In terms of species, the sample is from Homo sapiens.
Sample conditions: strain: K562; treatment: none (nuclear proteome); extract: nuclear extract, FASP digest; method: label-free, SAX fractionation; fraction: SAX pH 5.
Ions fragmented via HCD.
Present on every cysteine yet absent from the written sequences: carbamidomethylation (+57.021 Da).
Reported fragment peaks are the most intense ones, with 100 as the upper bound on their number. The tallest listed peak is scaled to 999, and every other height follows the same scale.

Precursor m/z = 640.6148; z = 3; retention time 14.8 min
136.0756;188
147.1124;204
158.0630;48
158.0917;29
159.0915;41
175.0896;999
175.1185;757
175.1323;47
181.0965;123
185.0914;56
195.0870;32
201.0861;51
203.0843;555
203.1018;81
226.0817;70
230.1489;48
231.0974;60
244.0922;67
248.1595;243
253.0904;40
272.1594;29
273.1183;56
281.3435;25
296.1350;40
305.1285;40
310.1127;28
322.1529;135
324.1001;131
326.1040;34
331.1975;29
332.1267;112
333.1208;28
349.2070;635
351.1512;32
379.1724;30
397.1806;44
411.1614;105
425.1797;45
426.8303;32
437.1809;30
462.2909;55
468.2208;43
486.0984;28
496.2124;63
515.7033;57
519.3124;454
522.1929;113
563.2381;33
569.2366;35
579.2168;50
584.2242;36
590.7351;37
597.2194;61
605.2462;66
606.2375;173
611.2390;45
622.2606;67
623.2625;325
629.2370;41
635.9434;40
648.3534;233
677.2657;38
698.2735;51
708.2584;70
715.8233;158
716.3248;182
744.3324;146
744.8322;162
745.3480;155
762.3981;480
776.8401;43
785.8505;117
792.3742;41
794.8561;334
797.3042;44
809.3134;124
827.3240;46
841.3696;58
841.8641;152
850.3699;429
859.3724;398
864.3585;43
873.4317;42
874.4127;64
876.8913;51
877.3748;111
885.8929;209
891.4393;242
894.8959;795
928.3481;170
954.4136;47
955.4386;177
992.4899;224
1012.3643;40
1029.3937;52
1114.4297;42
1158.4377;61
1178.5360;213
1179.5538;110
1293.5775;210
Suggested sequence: MAETGHDGETENEGITTK (secure)
Elemental formula: C76H122N22O34S | Precursor mass error: +0.6 ppm | Bonds covered: 15 of 17 | Protein match: Telomere-associated protein RIF1 (RIF1, Q5UIP0) | Location: 2030-2047 | Protein's organism: Homo sapiens | Order not shown by the fragments: D7-E9
Peak assignments: 147.1124 (y1), 248.1595 (y2), 349.2070 (y3), 462.2909 (y4), 519.3124 (y5), 648.3534 (y6), 762.3981 (y7), 891.4393 (y8), 992.4899 (y9), 1293.5775 (y12), 715.8233 (y13^2), 744.3324 (y14^2), 794.8561 (y15^2), 859.3724 (y16^2), 894.8959 (y17^2), 203.0843 (b2), 332.1267 (b3), 928.3481 (b9), 1029.3937 (b10), 1158.4377 (b11), 230.1489 (y2-H2O), 331.1975 (y3-H2O), 873.4317 (y8-H2O), 874.4127 (y8-NH3), 785.8505 (y15-H2O^2), 850.3699 (y16-H2O^2), 885.8929 (y17-H2O^2), 305.1285 (b6-H2O^2), 175.0896 (a2), 185.0914 (int TT-H2O), 195.0870 (int GH), 201.0861 (int AE), 203.1018 (int TT), 226.0817 (int EN-H2O), 231.0974 (int ET), 244.0922 (int EN), 253.0904 (int HD), 272.1594 (int GIT), 296.1350 (int TGH), 310.1127 (int GHD), 411.1614 (int TGHD), 425.1797 (int ETGH), 716.3248 (y13^2 M+1), 744.8322 (y14^2 M+1)